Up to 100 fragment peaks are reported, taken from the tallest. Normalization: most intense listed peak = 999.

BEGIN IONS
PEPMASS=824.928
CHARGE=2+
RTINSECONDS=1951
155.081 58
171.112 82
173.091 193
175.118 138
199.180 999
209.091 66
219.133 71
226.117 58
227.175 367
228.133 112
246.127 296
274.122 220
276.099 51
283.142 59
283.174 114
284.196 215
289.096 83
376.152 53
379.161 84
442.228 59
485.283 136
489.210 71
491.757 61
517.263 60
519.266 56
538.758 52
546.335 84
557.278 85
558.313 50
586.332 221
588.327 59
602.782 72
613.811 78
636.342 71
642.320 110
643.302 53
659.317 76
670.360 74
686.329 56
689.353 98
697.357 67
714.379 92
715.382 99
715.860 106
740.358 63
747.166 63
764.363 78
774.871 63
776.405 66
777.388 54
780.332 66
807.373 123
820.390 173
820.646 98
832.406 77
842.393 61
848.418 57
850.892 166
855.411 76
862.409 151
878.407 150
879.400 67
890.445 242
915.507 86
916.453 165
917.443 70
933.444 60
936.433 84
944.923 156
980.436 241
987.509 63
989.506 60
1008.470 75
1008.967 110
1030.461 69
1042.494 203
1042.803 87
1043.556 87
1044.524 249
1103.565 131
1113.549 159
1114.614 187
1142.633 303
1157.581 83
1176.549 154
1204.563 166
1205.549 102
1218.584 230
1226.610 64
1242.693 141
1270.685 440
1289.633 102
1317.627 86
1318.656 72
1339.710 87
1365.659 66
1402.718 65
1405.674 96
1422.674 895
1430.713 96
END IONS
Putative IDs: {"IIGFDNVRQVQC(+57.02)IS": "near certain"}
Modifications: carbamidomethylation on C12
Calculated mass: 1647.8403 Da
Share of listed intensity explained: 38%
Bonds covered: 11 of 13
Observed mass: 1647.841 Da
Termini: one end was not made by the enzyme
Fragment assignments:
mz,ion
199.180,a2
219.133,y2
227.175,b2
284.196,b3
379.161,y3
489.210,y4-H2O
642.320,b6-H2O
643.302,b6-NH3
715.860,b12^2
890.445,y7
915.507,b8
989.506,y8
1043.556,b9
1103.565,y9
1142.633,b10
1218.584,y10
1242.693,a11
1270.685,b11
1365.659,y11
1402.718,a12
1422.674,y12
1430.713,b12

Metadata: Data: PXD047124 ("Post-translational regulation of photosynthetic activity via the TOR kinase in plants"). The sample was prepared from Nicotiana benthamiana. Experimental condition: material: leaf; treatment: vehicle (DMSO). Digested with trypsin. The measurements used Q Exactive as the mass spectrometer and HCD for fragmentation.